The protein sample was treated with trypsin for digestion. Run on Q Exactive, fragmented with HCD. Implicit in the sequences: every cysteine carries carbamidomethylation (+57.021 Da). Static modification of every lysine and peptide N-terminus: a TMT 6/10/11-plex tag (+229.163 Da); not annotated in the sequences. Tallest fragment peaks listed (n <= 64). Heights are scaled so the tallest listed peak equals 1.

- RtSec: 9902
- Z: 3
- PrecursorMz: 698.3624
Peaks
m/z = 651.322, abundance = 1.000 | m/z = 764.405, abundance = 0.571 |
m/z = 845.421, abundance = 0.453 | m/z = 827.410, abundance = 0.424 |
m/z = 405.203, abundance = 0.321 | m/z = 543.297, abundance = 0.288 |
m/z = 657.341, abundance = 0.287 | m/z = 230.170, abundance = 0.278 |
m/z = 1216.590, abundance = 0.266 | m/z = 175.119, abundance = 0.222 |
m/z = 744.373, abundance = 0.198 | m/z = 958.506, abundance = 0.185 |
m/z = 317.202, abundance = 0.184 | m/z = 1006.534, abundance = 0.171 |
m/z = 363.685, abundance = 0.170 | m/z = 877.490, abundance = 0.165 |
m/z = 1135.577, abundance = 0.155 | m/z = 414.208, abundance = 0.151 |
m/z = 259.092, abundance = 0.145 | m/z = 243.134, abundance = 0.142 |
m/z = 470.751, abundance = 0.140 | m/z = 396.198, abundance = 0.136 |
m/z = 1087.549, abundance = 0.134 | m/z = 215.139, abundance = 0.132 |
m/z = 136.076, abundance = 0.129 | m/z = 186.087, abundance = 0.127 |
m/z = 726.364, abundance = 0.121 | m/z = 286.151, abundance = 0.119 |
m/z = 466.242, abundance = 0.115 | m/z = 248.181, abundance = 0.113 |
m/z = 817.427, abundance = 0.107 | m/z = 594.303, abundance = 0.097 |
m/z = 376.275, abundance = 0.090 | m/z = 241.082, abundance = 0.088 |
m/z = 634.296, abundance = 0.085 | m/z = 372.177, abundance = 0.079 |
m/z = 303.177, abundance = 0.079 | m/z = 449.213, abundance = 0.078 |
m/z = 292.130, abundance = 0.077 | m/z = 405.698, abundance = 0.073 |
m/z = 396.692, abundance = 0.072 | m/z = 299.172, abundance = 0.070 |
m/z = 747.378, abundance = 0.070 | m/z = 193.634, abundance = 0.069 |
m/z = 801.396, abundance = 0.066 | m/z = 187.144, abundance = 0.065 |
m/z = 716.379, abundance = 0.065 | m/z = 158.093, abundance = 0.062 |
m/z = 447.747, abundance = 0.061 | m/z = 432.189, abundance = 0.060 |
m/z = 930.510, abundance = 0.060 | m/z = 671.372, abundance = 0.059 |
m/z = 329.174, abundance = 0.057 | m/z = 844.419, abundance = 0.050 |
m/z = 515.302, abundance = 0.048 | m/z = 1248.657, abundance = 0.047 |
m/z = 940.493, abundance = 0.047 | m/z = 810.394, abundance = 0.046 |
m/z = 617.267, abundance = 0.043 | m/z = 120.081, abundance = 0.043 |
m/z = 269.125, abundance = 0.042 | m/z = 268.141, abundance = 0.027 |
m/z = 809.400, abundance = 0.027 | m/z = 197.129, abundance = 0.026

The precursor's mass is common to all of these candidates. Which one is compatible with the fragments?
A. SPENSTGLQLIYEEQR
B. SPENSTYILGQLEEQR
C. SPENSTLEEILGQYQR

C (SPENSTLEEILGQYQR).

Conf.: 99%
Fragment matches: 136.076 imm(Y) | 158.093 y1-NH3+ | 175.119 y1+ | 186.087 int GQ | 187.144 int TL-CO | 197.129 int TL-H2O | 215.139 int TL | 230.170 intact tag | 241.082 int EE-H2O | 243.134 int LE | 259.092 int EE | 286.151 y2-NH3+ | 292.130 int QY | 299.172 int LGQ | 303.177 y2+ | 317.202 b1+ | 372.177 int LEE | 449.213 y3-NH3+ | 466.242 y3+ | 515.302 a3+ | 543.297 b3+ | 594.303 y4+ | 634.296 y5-NH3+ | 651.322 y5+ | 657.341 b4+ | 716.379 a5+ | 726.364 b5-H2O+ | 744.373 b5+ | 747.378 y6-NH3+ | 764.405 y6+ | 817.427 a6+ | 827.410 b6-H2O+ | 845.421 b6+ | 877.490 y7+ | 930.510 a7+ | 940.493 b7-H2O+ | 958.506 b7+ | 1006.534 y8+ | 1087.549 b8+ | 1135.577 y9+ | 1216.590 b9+ | 1248.657 y10+